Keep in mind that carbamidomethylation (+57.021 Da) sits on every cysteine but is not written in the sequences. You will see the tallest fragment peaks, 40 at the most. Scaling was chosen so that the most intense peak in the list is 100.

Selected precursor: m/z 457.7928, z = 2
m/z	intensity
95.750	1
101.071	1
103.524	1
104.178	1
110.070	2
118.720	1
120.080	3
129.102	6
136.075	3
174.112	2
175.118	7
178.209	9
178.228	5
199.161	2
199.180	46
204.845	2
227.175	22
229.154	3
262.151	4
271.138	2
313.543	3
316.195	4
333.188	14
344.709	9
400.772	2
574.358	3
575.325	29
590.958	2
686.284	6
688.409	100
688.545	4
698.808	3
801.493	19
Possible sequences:
#1 IILK[GG]ASR, 99%
Mods: a diglycine remnant of ubiquitin on K4
Molecular formula: C40H75N13O11
Theoretical neutral mass: 913.5709 Da
Matched intensity: 78%
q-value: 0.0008
Source protein: DNA mismatch repair protein Msh2 (MSH2, P43246)
Position in protein: 632-638
Observed mass: 913.571 Da
Explained peaks:
95.750	1	unassigned
101.071	1	unassigned
103.524	1	unassigned
104.178	1	unassigned
110.070	2	unassigned
118.720	1	unassigned
120.080	3	unassigned
129.102	6	unassigned
136.075	3	unassigned
174.112	2	unassigned
175.118	7	y(1)
178.209	9	unassigned
178.228	5	unassigned
199.161	2	unassigned
199.180	46	a(2)
204.845	2	unassigned
227.175	22	b(2)
229.154	3	unassigned
262.151	4	y(2)
271.138	2	unassigned
313.543	3	unassigned
316.195	4	unassigned
333.188	14	y(3)
344.709	9	y(5)++
400.772	2	unassigned
574.358	3	unassigned
575.325	29	y(4)
590.958	2	unassigned
686.284	6	unassigned
688.409	100	y(5)
688.545	4	unassigned
698.808	3	unassigned
801.493	19	y(6)

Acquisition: Sample from Homo sapiens. Experimental condition: strain: HEK293T; material: cells; genotype: mysterin RING finger mutant (H4014N) overexpression; extract: K-ε-GG ubiquitin remnant peptide enrichment. The peptides result from digestion with trypsin. Recorded with HCD fragmentation (instrument: Orbitrap Fusion Lumos).